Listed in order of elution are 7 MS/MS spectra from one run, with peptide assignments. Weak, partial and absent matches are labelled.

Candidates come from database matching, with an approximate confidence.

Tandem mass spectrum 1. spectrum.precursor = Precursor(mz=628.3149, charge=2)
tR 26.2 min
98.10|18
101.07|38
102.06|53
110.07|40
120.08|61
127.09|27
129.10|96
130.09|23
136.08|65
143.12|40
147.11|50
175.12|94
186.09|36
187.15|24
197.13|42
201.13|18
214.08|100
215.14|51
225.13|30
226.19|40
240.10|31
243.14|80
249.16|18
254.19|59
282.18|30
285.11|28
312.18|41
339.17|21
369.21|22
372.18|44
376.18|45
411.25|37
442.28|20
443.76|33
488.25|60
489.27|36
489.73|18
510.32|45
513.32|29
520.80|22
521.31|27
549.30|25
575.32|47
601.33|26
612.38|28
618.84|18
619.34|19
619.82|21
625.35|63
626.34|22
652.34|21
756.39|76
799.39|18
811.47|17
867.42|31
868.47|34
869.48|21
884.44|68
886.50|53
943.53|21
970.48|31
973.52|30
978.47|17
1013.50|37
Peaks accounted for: y1 +R = 175.12 | y2 +H = 312.18 | y3 +V = 411.25 | y4 +V = 510.32 | y5 +D = 625.35 | y6 +M = 756.39 | y7 +Q = 884.44 | y8 +E = 1013.50 | b2 +(+27.99)-TL = 243.14 | b3 +E = 372.18 | y7-NH3 = 867.42 | b2-H2O = 225.13 | a1 = 102.06 | a2 = 215.14 | imm(Q) = 101.07 | imm(H) = 110.07
Possible identities:
- (+27.99)-TLEQMDVVHR | probable, 85%
- something else | unlikely, 15%

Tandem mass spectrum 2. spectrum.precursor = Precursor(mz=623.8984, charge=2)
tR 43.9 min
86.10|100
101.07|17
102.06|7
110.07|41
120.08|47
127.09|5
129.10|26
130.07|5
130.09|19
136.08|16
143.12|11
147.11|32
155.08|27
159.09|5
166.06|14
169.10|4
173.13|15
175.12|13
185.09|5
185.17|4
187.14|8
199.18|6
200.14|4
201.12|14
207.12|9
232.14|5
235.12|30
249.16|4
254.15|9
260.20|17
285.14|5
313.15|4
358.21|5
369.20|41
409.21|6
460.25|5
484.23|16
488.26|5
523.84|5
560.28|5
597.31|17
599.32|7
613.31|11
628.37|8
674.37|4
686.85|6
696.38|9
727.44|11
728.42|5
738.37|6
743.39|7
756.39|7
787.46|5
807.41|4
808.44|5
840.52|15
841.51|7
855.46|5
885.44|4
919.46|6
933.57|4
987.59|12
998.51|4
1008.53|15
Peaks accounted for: y1 +K = 147.11 | y2 +L = 260.20 | y8 = 933.57 | y9++ +L = 523.84 | b2 +SL = 201.12 | b6 = 628.37 | b7 +V = 727.44 | b8 +L = 840.52 | b9 +F = 987.59 | y1-H2O = 129.10 | y1-NH3 = 130.09 | a2 = 173.13 | imm(L/I) = 86.10 | imm(F) = 120.08
Possible identities:
- SLLGK(+14.02)DVLFLK | likely, 70%
- SLLGKD(+14.02)VLFLK | unlikely, 20%
Same sequence; the site is what is uncertain.

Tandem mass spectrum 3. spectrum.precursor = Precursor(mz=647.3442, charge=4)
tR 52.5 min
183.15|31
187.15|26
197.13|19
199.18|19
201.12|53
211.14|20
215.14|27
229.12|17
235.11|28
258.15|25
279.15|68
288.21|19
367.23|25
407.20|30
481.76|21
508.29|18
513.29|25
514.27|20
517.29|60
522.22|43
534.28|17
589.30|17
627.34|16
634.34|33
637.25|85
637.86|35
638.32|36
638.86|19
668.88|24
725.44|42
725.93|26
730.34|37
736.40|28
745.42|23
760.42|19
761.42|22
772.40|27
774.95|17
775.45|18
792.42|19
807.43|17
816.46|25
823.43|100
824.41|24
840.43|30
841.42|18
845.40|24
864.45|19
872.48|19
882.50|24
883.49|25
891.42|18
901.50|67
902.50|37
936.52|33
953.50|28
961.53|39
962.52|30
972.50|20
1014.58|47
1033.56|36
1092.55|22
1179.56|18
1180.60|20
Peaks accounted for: none
Possible identities: no reliable match

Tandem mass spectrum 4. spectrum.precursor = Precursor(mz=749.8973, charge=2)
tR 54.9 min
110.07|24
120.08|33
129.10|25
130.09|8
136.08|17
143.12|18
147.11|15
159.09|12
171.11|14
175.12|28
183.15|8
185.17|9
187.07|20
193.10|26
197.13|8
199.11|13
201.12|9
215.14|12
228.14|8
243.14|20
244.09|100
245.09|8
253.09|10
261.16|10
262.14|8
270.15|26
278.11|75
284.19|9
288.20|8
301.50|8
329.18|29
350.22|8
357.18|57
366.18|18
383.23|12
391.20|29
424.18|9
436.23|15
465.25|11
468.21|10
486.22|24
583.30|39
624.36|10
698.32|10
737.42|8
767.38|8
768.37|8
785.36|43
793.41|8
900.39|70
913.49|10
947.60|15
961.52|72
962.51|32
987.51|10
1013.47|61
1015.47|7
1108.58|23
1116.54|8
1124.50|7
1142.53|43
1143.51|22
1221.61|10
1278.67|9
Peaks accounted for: y1 +K = 147.11 | y9 = 987.51 | y10 +E = 1116.54 | b2 +(+27.99)-VA = 199.11 | b3 +A = 270.15 | b4 +I = 383.23 | b6 +EA = 583.30 | y1-H2O = 129.10 | y1-NH3 = 130.09 | b8-NH3 = 793.41 | a2 = 171.11
Possible identities:
- (+27.99)-VAAIEALNDGELQK | possible, 40%
- something else | possible, 60%

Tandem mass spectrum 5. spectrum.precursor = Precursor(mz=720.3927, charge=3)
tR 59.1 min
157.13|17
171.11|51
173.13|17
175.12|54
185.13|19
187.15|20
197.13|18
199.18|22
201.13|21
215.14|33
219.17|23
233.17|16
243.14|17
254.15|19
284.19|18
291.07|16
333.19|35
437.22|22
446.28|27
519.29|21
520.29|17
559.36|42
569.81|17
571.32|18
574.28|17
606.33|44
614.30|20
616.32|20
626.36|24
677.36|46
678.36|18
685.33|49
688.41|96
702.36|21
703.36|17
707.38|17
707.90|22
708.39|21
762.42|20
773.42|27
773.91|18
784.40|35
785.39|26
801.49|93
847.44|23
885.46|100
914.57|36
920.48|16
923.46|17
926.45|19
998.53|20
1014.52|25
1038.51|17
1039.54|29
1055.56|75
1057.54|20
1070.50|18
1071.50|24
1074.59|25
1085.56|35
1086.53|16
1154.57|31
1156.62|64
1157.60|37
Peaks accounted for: y1 +R = 175.12 | y3 +AS = 333.19 | y4 +L = 446.28 | y5 +I = 559.36 | y6 +E = 688.41 | y7 +I = 801.49 | y8 +L = 914.57 | y9 +C(+57.02) = 1074.59 | b9 = 885.46 | b10 +E = 1014.52 | b11 +A = 1085.56 | b12-H2O++ = 614.30
Possible identities:
- EAIK(+14.02)GVGTDEAC(+57.02)LIEILASR | possible, 45%
- E(+14.02)AIKGVGTDEAC(+57.02)LIEILASR | unlikely, 15%
- EAIKGVGTD(+14.02)EAC(+57.02)LIEILASR | unlikely, 15%
- EAIKGVGTDE(+14.02)AC(+57.02)LIEILASR | unlikely, 5%
- something else | unlikely, 20%
Same sequence; the site is what is uncertain.

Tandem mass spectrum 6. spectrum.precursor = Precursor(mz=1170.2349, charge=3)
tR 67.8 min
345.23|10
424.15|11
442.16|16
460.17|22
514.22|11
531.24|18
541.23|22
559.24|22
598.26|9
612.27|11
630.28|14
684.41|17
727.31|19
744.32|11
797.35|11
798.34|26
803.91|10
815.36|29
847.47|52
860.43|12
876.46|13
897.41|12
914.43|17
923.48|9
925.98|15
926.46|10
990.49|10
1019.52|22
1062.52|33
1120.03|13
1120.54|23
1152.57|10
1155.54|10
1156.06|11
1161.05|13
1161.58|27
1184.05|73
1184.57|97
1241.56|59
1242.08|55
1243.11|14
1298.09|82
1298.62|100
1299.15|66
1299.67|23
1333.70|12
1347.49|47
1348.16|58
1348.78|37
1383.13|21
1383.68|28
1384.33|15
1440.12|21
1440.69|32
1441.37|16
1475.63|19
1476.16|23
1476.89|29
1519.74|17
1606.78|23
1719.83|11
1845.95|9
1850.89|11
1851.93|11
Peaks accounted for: y3 +AVR = 345.23 | y6 +PLE = 684.41 | y7 +Y = 847.47 | y9 +GD = 1019.52 | y12 +TAK(+14.02) = 1333.70 | y15 +SGE = 1606.78 | y15++ = 803.91 | y17++ +ML = 925.98 | y19++ +C(+57.02)I = 1062.52 | y20++ +D = 1120.03 | y21++ +A = 1155.54 | y22++ +G = 1184.05 | b5 = 460.17 | b6 +V = 559.24 | b7 +A = 630.28 | b8 +N = 744.32 | b9 +A = 815.36 | b10 +V = 914.43 | b5-H2O = 442.16 | b6-H2O = 541.23 | b7-H2O = 612.27 | b8-NH3 = 727.31 | b9-H2O = 797.35 | b9-NH3 = 798.34 | b10-NH3 = 897.41 | y20++ 13C = 1120.54
Possible identities:
- AEGSDVANAVLDGADC(+57.02)IMLSGETAK(+14.02)GDYPLEAVR | likely, 80%
- AEGSDVANAVLDGADC(+57.02)IMLSGE(+14.02)TAKGDYPLEAVR | unlikely, 5%
- something else | unlikely, 15%
Same sequence; the site is what is uncertain.

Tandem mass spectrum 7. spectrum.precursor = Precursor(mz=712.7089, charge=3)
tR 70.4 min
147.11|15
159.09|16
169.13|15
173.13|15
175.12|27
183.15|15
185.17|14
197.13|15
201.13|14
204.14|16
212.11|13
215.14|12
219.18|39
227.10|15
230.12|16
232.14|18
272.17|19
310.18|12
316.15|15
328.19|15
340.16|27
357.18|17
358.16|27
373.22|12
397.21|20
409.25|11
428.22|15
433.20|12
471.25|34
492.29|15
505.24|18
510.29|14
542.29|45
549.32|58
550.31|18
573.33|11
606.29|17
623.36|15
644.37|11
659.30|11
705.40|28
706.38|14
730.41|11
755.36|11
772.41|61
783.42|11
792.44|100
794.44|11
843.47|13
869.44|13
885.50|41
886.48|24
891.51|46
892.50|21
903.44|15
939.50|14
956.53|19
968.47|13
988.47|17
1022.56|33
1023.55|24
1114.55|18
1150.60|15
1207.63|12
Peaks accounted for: y1 +R = 175.12 | y2 +G = 232.14 | y4 +FL = 492.29 | y5 +G = 549.32 | y6 +K(+27.99) = 705.40 | y7 +S = 792.44 | y8 +V = 891.51 | y9 +M = 1022.56 | y10 +Q = 1150.60 | b11 = 1114.55 | y3-NH3 = 328.19 | y13-H2O++ = 730.41 | y15-H2O++ = 843.47 | b10-H2O = 968.47
Possible identities:
- FGGGNPELLTQMVSK(+27.99)GFLGR | possible, 40%
- something else | possible, 60%

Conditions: Material from Homo sapiens was analysed. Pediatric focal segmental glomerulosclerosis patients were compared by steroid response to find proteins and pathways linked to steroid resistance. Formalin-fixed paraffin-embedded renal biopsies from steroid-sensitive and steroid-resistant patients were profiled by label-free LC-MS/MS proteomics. Conditions of this sample: material: kidney biopsy, formalin-fixed paraffin-embedded; clinical group: focal segmental glomerulosclerosis (children). Enzyme: trypsin. Spectra were recorded on Q Exactive HF using HCD fragmentation.